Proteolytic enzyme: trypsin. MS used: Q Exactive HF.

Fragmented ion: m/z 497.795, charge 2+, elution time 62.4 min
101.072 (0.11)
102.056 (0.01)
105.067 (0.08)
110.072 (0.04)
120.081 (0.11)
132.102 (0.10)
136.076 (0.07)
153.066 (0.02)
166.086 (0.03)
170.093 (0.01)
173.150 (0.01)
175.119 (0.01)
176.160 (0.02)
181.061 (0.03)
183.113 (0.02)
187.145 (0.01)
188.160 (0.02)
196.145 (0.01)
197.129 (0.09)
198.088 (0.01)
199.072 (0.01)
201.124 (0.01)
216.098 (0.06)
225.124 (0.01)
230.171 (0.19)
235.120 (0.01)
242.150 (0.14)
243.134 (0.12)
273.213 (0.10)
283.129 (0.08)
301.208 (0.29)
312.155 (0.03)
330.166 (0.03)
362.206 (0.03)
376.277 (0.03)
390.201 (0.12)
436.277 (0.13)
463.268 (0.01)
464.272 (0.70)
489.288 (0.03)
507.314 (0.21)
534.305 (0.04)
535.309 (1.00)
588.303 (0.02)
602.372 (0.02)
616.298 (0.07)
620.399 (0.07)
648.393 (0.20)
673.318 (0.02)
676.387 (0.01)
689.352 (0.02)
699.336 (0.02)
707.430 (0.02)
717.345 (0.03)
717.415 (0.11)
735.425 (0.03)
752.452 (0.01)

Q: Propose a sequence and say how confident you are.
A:
1) (tmt)-AYALSQL 0.99

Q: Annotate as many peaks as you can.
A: 535.309 is b3 | 464.272 is b2 | 301.208 is b1 | 507.314 is a3 | 648.393 is b4 | 230.171 is tag ion | 242.150 is y2-H2O | 436.277 is a2 | 243.134 is y2-NH3 | 717.415 is b5-H2O | 101.072 is immonium Q | 132.102 is y1 | 273.213 is a1 | 136.076 is immonium Y | 620.399 is a4 | 216.098 is internal SQ | 735.425 is b5 | 330.166 is y3-NH3 | 707.430 is a5 | 183.113 is internal LS-H2O | 201.124 is internal LS | 198.088 is internal SQ-H2O

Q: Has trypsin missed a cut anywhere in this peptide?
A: There are none.

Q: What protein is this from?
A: Alanine--tRNA ligase, mitochondrial (Aars2, Q14CH7), residues 974 to 980.

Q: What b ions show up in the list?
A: b1, b2, b3, b4 and b5.